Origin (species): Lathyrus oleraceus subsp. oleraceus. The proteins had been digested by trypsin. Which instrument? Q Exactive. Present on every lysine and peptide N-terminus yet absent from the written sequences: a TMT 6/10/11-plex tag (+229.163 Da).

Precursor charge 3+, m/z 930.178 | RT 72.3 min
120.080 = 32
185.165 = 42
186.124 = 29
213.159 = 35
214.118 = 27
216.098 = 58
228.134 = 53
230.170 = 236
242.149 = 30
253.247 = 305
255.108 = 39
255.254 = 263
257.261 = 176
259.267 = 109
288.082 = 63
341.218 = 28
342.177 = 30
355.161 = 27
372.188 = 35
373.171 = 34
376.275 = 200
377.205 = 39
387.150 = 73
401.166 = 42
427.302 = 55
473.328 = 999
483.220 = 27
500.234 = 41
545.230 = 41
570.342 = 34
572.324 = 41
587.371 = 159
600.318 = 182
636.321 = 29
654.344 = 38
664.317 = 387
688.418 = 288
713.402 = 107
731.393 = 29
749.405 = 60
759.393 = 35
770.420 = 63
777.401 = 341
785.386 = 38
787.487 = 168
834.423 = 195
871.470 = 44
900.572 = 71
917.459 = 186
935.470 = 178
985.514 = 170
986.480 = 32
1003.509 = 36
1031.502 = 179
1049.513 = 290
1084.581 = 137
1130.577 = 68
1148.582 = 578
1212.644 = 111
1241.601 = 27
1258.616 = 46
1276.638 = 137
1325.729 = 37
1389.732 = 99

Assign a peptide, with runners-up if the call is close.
{"M[+15.9949]TGEIGTNVQIVGDDLLVTNPK": "confident, 99%"}

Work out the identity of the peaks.
185.165 int(IV-CO); 186.124 int(NV-CO); 213.159 int(IV); 214.118 int(NV); 216.098 int(TN); 228.134 int(VQ); 230.170 whole tag; 242.149 int(QI); 288.082 int(GDD); 341.218 int(VQI); 342.177 int(NVQ); 372.188 int(GTNV); 376.275 y1; 377.205 b1; 387.150 int(VGDD); 401.166 int(GDDL); 473.328 y2; 570.342 y3-NH3; 587.371 y3; 600.318 b4-CH4SO; 636.321 a4; 664.317 b4; 688.418 y4; 713.402 b5-CH4SO; 749.405 a5; 759.393 b5-H2O; 770.420 b6-CH4SO; 777.401 b5; 787.487 y5; 834.423 b6; 871.470 b7-CH4SO; 900.572 y6; 917.459 b7-H2O; 935.470 b7; 985.514 b8-CH4SO; 1031.502 b8-H2O; 1049.513 b8; 1084.581 b9-CH4SO; 1130.577 b9-H2O; 1148.582 b9; 1212.644 b10-CH4SO; 1276.638 b10; 1325.729 b11-CH4SO; 1389.732 b11

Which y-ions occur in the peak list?
y1, y2, y3, y4, y5 and y6.

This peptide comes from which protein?
phosphopyruvate hydratase (KIW84_031434, A0A9D4XT24, Pisum sativum), residues 314 to 335.